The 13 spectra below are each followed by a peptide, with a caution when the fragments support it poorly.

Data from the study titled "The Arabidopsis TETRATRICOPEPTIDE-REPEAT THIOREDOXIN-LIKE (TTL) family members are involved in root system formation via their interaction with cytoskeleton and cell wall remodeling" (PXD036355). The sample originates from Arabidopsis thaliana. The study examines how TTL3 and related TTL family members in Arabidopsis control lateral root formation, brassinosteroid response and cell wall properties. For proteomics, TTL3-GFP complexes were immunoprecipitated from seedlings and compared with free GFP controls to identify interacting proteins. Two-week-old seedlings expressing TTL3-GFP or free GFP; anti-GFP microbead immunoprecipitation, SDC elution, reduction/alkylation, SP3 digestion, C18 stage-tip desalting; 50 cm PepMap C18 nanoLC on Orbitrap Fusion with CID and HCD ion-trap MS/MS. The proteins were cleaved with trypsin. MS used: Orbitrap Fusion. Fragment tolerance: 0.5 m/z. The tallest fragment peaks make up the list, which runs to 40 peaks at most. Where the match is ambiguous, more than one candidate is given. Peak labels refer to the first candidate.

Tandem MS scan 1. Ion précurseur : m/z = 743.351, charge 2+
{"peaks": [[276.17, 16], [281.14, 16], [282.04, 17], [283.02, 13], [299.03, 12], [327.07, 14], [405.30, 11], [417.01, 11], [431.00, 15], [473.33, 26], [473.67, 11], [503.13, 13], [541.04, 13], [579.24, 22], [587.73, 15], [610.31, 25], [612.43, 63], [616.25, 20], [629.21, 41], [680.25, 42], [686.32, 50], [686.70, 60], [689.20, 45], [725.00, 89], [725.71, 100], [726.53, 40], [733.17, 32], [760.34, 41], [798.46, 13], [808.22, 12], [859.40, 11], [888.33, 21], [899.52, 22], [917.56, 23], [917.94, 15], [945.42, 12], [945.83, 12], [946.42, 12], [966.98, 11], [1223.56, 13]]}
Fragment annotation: 276.17 [y2], 405.30 [y3], 689.20 [y6], 760.34 [y7], 945.42 [y8], 473.33 [y8^2], 1223.56 [y10], 612.43 [y10^2], 541.04 [b4]
What it could be: {"FDYDK[Carbamidomethyl]AGQVETR": "75%"}

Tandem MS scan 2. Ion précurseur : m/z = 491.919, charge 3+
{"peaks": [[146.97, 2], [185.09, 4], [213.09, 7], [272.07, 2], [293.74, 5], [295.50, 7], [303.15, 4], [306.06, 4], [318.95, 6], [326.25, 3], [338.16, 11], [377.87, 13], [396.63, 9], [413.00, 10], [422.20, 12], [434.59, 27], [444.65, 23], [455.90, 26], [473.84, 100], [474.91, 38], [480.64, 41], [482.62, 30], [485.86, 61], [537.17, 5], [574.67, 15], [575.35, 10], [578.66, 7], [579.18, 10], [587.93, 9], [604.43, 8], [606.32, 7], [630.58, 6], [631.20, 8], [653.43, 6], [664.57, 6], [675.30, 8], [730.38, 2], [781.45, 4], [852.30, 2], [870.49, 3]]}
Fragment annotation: 146.97 [y1], 604.43 [y5], 675.30 [y6], 338.16 [y6^2], 574.67 [y10^2], 631.20 [y11^2], 213.09 [b2], 326.25 [b3], 870.49 [b8], 664.57 [b12^2], 852.30 [b8-H2O], 185.09 [a2], 485.86 [precursor-H2O^3]
What it could be: {"[Delta:H(2)C(2)]-EGITKDEAEEAKK": "85%"}

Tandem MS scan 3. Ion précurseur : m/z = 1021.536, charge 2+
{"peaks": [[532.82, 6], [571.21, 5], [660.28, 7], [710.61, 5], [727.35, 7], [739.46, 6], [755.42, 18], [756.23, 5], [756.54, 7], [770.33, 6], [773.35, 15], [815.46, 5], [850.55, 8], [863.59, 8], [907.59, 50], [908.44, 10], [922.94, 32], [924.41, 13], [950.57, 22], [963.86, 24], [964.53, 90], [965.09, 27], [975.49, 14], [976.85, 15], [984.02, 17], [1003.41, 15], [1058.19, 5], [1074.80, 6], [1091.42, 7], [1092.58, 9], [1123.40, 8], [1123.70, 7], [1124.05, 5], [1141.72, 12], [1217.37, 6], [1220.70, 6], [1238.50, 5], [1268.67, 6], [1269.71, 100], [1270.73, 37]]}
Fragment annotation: 850.55 [y7], 1269.71 [y11], 660.28 [b6], 773.35 [b7], 755.42 [b7-H2O], 950.57 [b9-NH3], 756.23 [b7-H2O M+1], 1270.73 [y11 M+1]
What it could be: {"APQVYTIPPPKEQ[Deamidated]MAKDK": "50%"}

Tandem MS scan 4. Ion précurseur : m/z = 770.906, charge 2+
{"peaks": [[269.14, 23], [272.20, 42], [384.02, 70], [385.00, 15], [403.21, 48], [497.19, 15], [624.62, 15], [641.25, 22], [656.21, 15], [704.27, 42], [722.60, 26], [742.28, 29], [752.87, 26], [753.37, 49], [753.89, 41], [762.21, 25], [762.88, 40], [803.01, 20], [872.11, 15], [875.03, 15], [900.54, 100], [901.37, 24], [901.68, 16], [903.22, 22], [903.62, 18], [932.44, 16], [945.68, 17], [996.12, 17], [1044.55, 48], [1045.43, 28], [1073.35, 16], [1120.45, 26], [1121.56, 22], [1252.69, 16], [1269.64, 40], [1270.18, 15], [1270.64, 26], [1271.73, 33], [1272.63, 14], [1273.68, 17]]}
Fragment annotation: 272.20 [y2], 403.21 [y3], 704.27 [y6], 900.54 [y8], 1044.55 [y10], 1272.63 [y12], 269.14 [b2], 384.02 [b3], 497.19 [b4], 641.25 [b6], 1269.64 [b12], 762.21 [precursor-H2O^2], 762.88 [precursor-NH3^2], 385.00 [b3 M+1], 901.37 [y8 M+1], 1045.43 [y10 M+1]
What it could be: {"[Delta:H(2)C(2)]-ELDLGSPVSTLMPR": "85%"}

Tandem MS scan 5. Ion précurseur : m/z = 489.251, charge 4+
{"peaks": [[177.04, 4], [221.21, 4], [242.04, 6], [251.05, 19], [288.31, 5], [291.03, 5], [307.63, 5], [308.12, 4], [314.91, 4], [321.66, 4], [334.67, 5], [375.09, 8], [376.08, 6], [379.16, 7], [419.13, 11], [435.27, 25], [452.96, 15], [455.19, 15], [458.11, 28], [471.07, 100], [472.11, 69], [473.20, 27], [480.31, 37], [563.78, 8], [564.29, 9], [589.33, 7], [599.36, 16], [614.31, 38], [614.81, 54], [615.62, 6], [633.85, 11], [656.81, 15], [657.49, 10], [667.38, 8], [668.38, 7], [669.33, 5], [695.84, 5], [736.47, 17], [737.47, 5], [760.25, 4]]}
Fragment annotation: 288.31 [y2], 435.27 [y3], 564.29 [y4], 563.78 [y8^2], 599.36 [y9^2], 656.81 [y10^2], 321.66 [b5^2], 379.16 [b6^2], 614.81 [b10^2], 695.84 [b11^2], 455.19 [b8-H2O^2]
What it could be: {"LGRWEDAVK[Carbamidomethyl]DYEFLR": "65%", "LGRWEDAVKD[Carbamidomethyl]YEFLR": "5%"}

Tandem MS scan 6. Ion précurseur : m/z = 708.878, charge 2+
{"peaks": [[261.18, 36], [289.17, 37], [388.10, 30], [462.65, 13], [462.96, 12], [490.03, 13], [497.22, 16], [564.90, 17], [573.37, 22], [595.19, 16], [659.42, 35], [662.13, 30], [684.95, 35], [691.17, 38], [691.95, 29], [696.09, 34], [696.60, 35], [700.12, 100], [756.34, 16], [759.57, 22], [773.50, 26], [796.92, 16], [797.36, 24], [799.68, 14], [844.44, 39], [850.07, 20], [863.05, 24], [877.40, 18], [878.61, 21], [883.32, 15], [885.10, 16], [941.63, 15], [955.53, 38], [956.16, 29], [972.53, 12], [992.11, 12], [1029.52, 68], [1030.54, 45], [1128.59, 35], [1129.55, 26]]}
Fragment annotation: -
What it could be: no confident match

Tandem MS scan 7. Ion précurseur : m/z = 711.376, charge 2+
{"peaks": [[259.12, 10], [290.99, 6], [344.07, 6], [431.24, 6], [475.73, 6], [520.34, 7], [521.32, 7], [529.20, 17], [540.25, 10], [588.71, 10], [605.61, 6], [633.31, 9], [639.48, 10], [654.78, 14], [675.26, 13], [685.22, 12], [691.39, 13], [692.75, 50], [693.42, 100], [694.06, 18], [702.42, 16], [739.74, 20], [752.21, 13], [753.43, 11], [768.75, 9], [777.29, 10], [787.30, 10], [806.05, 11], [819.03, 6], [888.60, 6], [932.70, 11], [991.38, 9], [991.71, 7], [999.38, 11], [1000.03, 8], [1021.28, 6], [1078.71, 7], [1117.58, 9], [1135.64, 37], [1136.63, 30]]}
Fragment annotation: 520.34 [y4], 633.31 [y5], 991.38 [y9], 1078.71 [y10], 540.25 [y10^2], 1135.64 [y11], 344.07 [b3], 431.24 [b4], 1117.58 [y11-H2O], 259.12 [a2], 702.42 [precursor-H2O^2], 1136.63 [y11 M+1]
What it could be: {"[Delta:H(2)C(2)]-IFGSDGSVITMLR": "65%"}

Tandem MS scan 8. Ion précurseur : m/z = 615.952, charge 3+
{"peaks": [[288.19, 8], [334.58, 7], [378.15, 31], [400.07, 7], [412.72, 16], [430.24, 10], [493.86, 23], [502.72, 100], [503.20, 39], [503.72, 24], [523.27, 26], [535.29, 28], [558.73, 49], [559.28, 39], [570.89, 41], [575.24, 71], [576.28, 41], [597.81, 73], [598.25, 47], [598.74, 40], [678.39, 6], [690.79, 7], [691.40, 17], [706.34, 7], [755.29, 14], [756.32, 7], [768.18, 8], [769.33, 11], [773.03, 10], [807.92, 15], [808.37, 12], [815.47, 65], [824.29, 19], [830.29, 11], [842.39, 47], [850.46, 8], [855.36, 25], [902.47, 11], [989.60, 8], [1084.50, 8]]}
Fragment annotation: 575.24 [y5], 288.19 [y5^2], 706.34 [y6], 850.46 [y8], 502.72 [y10^2], 334.58 [b6^2], 755.29 [b7], 378.15 [b7^2], 842.39 [b8], 570.89 [b12^2], 493.86 [y10-H2O^2], 824.29 [b8-H2O], 756.32 [b7 M+1]
What it could be: {"SH[Carbamidomethyl]SGELSSPGSGMPTTTR": "25%", "SHSGE[Carbamidomethyl]LSSPGSGMPTTTR": "10%"}

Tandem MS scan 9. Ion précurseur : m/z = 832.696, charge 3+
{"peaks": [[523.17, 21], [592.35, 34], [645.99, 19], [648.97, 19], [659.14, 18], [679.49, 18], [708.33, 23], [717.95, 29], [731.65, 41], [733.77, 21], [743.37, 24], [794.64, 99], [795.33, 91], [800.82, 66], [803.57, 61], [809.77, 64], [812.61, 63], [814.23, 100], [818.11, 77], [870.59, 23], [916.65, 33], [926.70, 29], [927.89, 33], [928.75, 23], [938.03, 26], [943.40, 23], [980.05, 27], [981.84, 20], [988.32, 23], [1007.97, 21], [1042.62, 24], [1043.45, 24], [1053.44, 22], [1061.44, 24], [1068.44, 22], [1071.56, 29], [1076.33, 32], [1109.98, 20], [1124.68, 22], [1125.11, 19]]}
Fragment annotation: -
What it could be: unassigned

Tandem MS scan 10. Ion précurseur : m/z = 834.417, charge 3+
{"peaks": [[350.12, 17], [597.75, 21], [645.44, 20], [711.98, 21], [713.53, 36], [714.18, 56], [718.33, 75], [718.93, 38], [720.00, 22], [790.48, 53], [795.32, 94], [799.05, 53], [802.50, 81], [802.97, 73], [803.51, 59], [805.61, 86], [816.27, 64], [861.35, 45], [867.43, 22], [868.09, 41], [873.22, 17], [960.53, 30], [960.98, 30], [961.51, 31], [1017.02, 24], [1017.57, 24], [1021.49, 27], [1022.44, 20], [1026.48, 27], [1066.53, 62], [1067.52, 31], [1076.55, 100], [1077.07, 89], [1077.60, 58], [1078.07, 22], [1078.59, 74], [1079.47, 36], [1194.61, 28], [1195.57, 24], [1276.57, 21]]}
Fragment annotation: 645.44 [y6], 861.35 [y8], 1021.49 [y9], 1078.59 [y10], 867.43 [y15^2], 960.53 [y16^2], 1026.48 [y17^2], 1076.55 [y18^2], 350.12 [b2], 1066.53 [b7], 1276.57 [b9], 1017.02 [y17-H2O^2], 718.33 [y13^2 or y18^3], 1022.44 [y9 M+1], 1067.52 [b7 M+1], 1079.47 [y10 M+1]
What it could be: {"YWTMWK[Carbamidomethyl]LPLFGC[Carbamidomethyl]TDSAQVLK": "70%"}

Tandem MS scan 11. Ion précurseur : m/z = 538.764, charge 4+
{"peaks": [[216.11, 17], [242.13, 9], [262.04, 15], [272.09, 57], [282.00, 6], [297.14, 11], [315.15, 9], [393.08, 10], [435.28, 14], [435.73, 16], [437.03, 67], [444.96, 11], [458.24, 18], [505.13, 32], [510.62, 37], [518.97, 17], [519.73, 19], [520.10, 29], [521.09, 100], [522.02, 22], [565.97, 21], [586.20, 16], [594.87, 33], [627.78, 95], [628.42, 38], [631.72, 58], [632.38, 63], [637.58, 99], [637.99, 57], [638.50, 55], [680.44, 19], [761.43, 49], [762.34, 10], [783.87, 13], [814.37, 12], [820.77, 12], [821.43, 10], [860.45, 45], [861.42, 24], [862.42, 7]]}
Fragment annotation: 272.09 [y2], 458.24 [y4], 586.20 [y5], 520.10 [y9^2], 435.28 [y11^3], 594.87 [y14^3], 637.99 [y15^3], 680.44 [y16^3], 242.13 [b2], 783.87 [b12^2], 565.97 [b13^3], 627.78 [b15^3], 821.43 [a6]
What it could be: {"IKEWYEKHGNSH[Carbamidomethyl]QGEPR": "50%", "IKEWYEK[Carbamidomethyl]HGNSHQGEPR": "5%", "IKEWYEKH[Carbamidomethyl]GNSHQGEPR": "5%"}

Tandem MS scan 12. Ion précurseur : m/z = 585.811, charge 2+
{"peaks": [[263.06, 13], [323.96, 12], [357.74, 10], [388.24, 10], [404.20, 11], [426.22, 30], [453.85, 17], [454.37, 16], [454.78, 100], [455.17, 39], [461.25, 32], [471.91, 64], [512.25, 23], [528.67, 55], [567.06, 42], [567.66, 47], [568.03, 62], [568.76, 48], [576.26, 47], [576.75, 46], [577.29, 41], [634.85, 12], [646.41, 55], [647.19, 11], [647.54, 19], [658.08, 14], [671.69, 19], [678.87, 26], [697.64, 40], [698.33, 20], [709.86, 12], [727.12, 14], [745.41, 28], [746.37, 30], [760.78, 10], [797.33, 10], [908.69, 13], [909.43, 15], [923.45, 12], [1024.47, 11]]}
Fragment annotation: 404.20 [y4], 461.25 [y5], 646.41 [y6], 323.96 [y6^2], 745.41 [y7], 908.69 [y8], 454.78 [y8^2], 512.25 [y9^2], 263.06 [b2], 426.22 [b3], 923.45 [b8], 1024.47 [b9], 576.75 [precursor-H2O^2]
What it could be: {"FDYVK[Carbamidomethyl]GGVTK": "75%"}

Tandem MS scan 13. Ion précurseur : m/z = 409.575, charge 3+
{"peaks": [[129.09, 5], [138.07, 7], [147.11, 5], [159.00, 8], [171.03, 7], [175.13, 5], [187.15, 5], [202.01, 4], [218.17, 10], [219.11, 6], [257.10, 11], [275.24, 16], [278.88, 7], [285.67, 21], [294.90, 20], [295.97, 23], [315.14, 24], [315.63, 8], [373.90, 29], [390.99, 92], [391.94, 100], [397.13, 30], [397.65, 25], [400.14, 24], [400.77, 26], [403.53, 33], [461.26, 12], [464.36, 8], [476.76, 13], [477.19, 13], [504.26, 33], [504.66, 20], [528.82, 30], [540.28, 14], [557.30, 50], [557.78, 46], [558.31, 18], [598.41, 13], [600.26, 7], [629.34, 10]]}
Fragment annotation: 147.11 [y1], 275.24 [y2], 138.07 [y2^2], 461.26 [y4], 629.34 [y6], 315.14 [y6^2], 464.36 [y8^2], 528.82 [y9^2], 557.30 [y10^2], 171.03 [b2], 598.41 [b5], 476.76 [b9^2], 129.09 [y1-H2O], 403.53 [precursor-H2O^3]
What it could be: {"IGEK[Carbamidomethyl]LPAADKK": "65%"}